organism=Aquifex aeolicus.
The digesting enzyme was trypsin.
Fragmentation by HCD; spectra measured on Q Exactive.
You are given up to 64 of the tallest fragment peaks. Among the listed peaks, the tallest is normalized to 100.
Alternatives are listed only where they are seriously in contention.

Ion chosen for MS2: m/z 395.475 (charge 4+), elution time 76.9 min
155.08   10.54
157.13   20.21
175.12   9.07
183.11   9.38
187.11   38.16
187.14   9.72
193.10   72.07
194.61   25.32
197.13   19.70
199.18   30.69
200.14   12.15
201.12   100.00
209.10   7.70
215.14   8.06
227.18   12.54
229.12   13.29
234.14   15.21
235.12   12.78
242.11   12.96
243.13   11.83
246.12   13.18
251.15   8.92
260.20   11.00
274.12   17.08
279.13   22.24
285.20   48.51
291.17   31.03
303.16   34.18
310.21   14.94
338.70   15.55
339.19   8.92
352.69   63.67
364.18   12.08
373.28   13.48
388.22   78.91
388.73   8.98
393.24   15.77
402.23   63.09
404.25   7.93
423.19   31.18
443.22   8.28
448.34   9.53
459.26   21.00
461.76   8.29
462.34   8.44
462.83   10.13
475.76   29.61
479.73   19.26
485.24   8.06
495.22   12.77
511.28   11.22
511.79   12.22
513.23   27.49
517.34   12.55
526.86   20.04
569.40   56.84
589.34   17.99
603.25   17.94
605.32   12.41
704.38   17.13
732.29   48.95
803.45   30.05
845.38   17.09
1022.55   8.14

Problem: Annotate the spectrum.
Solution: 234.14 y(2), 291.17 y(3), 388.22 y(4), 194.61 y(4)^2, 459.26 y(5), 393.24 b(3), 605.32 b(5), 303.16 b(5)^2, 704.38 b(6), 352.69 b(6)^2, 803.45 b(7), 402.23 b(7)^2, 475.76 b(8)^2, 511.28 b(9)^2, 242.11 internal PGS, 511.79 b(9)^2+i

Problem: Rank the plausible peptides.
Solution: RVHPDVVFAVAPGSK [99%]

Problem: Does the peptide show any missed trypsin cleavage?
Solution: 1: after R1.

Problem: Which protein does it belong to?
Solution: Aconitate hydratase A (aco, O67656), residues 317 to 331.